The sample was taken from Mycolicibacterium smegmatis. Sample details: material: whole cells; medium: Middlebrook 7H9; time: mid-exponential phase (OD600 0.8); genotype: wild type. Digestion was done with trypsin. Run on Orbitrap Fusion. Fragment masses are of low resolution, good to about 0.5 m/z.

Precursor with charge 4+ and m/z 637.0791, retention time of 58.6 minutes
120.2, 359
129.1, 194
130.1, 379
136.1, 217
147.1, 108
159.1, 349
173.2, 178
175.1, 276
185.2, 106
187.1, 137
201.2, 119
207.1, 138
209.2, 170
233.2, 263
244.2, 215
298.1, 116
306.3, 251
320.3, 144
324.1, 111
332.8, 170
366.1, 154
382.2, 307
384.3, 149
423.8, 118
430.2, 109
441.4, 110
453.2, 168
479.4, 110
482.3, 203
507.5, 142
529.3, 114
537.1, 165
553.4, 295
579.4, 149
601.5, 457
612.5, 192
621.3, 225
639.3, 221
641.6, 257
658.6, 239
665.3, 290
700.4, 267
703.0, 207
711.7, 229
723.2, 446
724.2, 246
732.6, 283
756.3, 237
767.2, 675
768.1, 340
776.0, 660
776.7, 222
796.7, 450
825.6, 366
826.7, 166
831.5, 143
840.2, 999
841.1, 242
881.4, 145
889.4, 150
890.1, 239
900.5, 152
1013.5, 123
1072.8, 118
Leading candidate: VEHLGTRPSYTYQLEAFAAHVR 0.99
Chemical formula: C115H173N33O33; Theoretical neutral mass: 2544.2874 Da; Precursor mass error: -0.0 ppm; Intensity explained: 24%; Bonds covered: 10 of 21
Fragment annotation:
m/z 175.1: y1
m/z 482.3: y4
m/z 553.4: y5
m/z 700.4: y6
m/z 900.5: y8
m/z 1013.5: y9
m/z 507.5: y9²⁺
m/z 366.1: b3
m/z 479.4: b4
m/z 621.3: b11²⁺
m/z 703.0: b12²⁺
m/z 767.2: b13²⁺
m/z 612.5: b11-H2O²⁺
m/z 201.2: a2
m/z 120.2: immonium F
m/z 136.1: immonium Y